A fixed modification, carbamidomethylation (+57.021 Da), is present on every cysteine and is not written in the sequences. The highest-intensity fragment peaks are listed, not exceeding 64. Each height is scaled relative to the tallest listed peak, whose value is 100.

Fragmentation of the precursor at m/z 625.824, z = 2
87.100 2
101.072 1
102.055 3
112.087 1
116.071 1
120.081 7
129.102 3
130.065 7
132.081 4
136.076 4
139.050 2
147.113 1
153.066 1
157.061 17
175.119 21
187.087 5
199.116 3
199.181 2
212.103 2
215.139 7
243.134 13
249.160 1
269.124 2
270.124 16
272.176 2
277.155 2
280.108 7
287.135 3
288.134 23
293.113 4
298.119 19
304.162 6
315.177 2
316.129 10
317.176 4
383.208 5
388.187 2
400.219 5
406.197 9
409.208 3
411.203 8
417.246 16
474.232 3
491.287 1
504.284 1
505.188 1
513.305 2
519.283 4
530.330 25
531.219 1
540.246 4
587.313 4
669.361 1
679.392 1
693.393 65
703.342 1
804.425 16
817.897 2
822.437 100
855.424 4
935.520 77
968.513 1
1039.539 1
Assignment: EWIEYLIER
Match confidence: 99%
Other contenders: none found
Modified residues: none | Molecular formula: C59H87N13O17 | Bonds covered: 7 of 8 | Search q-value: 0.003 | From protein: ABC transporter, ATP-binding protein (TPHV1_170024, A0A0B7GS59) | Location: 145-153 | Residues the ladder does not order: E1-W2
Marked peaks:
- 102.06: a1
- 112.09: R-NH3 immonium
- 136.08: Y immonium
- 175.12: y1
- 215.14: int. IE-CO
- 243.13: int. IE
- 249.16: int. YL-CO
- 277.16: int. YL
- 287.14: y2-NH3
- 288.13: a2
- 293.11: int. EY
- 298.12: b2-H2O
- 304.16: y2
- 316.13: b2
- 388.19: int. IEY-H2O
- 400.22: y3-NH3
- 406.20: int. IEY
- 411.20: b3-H2O
- 417.25: y3
- 513.31: y4-NH3
- 519.28: int. IEYL
- 530.33: y4
- 540.25: b4-H2O
- 693.39: y5
- 804.43: y6-H2O
- 822.44: y6
- 935.52: y7

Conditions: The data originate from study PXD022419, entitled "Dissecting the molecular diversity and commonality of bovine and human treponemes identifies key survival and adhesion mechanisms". The sample: organism: Treponema phagedenis; material: cell pellet. Enzymatic digestion was performed using trypsin. Spectra from Q Exactive.